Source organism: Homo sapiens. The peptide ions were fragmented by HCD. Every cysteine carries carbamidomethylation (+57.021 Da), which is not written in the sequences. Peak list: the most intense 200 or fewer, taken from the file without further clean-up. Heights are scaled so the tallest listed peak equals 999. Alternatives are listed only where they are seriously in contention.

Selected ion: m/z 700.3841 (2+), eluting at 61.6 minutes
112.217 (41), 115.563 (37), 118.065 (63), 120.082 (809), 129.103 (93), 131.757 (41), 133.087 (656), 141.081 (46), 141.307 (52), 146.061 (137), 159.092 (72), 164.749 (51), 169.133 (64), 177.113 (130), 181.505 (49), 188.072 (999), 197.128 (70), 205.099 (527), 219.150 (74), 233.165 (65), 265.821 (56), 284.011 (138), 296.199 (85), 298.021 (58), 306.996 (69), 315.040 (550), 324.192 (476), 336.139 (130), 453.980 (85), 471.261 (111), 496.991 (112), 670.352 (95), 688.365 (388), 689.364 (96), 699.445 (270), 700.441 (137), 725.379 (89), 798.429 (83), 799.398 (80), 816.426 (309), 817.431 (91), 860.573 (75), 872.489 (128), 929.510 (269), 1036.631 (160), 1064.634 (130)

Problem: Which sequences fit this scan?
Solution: [Gln->pyro-Glu]-QIVFLQRPVMW
Match probability: 99%

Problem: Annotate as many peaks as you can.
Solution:
- Imm-F, 120.08
- Imm-W, 159.09
- a2, 197.13
- y1, 205.10
- a3, 296.20
- b3, 324.19
- y2, 336.14
- b4, 471.26
- y5, 688.37
- y5+i, 689.36
- y6-NH3, 799.40
- y6, 816.43
- y6+i, 817.43
- y7, 929.51
- a9, 1036.63
- b9, 1064.63

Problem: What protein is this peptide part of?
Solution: Raftlin-2 (RFTN2, Q52LD8), residues 393 to 403.

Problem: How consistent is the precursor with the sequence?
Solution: Error in ppm: +3.9 (calculated m/z 700.3814).

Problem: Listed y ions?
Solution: y1, y2, y5, y6 and y7.